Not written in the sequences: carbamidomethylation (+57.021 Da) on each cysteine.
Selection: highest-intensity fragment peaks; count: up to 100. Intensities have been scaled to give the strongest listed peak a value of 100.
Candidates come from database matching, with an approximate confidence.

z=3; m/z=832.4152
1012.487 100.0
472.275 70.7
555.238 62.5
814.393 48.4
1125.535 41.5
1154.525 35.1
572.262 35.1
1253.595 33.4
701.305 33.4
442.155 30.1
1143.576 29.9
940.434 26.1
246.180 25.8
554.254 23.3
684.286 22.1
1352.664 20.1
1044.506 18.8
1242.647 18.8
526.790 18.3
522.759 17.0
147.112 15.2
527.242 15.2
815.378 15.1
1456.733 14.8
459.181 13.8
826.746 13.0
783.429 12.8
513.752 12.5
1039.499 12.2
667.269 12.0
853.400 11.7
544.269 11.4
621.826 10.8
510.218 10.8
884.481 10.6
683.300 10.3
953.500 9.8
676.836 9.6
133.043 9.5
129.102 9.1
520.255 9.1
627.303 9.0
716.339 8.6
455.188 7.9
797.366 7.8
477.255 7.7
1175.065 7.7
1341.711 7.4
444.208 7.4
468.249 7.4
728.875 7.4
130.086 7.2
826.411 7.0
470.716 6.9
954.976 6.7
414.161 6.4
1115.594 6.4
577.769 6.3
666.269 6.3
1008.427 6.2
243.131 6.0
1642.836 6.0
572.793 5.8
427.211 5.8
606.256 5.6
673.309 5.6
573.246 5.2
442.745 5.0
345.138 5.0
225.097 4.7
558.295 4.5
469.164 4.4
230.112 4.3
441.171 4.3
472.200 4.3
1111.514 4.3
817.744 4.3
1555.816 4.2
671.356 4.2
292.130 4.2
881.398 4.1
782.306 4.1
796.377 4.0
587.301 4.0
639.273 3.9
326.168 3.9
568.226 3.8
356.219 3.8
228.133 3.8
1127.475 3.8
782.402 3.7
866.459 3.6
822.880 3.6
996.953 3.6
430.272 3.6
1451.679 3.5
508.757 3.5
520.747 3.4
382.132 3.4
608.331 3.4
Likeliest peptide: ISRTPEVTCVVVDVSHEDPEVK (very high)
Monoisotopic mass: 2494.2374 Da
Matched intensity: 56%
Order taken from the database: I1-V7, P19-E20
Fragment matches: 129.102 y1-H2O; 130.086 y1-NH3; 133.043 imm. C(cam); 147.112 y1; 225.097 internal SH; 246.180 y2; 326.168 internal PEV; 382.132 internal HED; 442.745 b8++; 469.164 internal SHED; 470.716 y8++; 472.275 y4; 513.752 b9-H2O++; 520.255 y9++; 522.759 b9++; 577.769 y10++; 587.301 y5; 621.826 b11++; 627.303 y11++; 671.356 b12++; 676.836 y12++; 716.339 y6; 728.875 b13++; 783.429 b7; 826.411 parent-H2O+++; 826.746 parent-NH3+++; 853.400 y7; 866.459 b8-H2O; 884.481 b8; 940.434 y8; 954.976 b17++; 1012.487 b18++; 1039.499 y9; 1044.506 b9; 1125.535 b20++; 1143.576 b10; 1154.525 y10; 1175.065 b21++; 1242.647 b11; 1253.595 y11; 1341.711 b12; 1352.664 y12; 1456.733 b13; 1555.816 b14; 1642.836 b15

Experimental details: Species: Homo sapiens. Spectra were acquired by HCD fragmentation.